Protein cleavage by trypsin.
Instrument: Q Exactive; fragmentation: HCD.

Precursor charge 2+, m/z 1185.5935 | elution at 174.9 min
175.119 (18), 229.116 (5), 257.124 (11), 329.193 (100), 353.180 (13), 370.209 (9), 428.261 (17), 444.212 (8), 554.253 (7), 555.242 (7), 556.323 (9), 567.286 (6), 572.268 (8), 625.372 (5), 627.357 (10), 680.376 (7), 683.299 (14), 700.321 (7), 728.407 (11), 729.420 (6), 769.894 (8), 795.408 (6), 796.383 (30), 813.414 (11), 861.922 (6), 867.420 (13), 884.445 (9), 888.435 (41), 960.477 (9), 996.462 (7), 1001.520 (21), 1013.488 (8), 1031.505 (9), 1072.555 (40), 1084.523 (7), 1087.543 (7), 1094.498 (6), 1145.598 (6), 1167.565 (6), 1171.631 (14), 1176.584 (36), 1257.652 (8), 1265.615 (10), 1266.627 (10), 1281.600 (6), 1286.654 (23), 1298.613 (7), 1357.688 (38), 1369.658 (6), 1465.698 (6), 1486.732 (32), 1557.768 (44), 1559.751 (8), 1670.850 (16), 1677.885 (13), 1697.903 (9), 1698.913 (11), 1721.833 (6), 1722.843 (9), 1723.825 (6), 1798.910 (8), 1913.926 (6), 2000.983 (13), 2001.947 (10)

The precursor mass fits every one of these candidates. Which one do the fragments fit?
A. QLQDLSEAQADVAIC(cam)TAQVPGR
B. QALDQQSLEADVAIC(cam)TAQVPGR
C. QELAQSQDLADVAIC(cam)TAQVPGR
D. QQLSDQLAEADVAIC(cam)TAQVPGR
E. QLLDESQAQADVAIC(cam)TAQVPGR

D, QQLSDQLAEADVAIC(cam)TAQVPGR. The counts of b and y ions that match are 18 for A, 18 for B, 16 for C, 28 for D and 16 for E.

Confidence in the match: very strong
Assigned peaks:
175.12 y1
329.19 y3
428.26 y4
556.32 y5
627.36 y6
728.41 y7
888.44 y8
1001.52 y9
1072.56 y10
1171.63 y11
1286.65 y12
1357.69 y13
1486.73 y14
1557.77 y15
1670.85 y16
1798.91 y17
1913.93 y18
2000.98 y19
257.12 b2
370.21 b3
572.27 b5
700.32 b6
813.41 b7
884.45 b8
1013.49 b9
1084.52 b10
1298.61 b12
1369.66 b13
353.18 b3-NH3
554.25 b5-H2O
555.24 b5-NH3
683.30 b6-NH3
796.38 b7-NH3
867.42 b8-NH3
996.46 b9-NH3
1281.60 b12-NH3
1176.58 parent-H2O 2+
444.21 int QLSD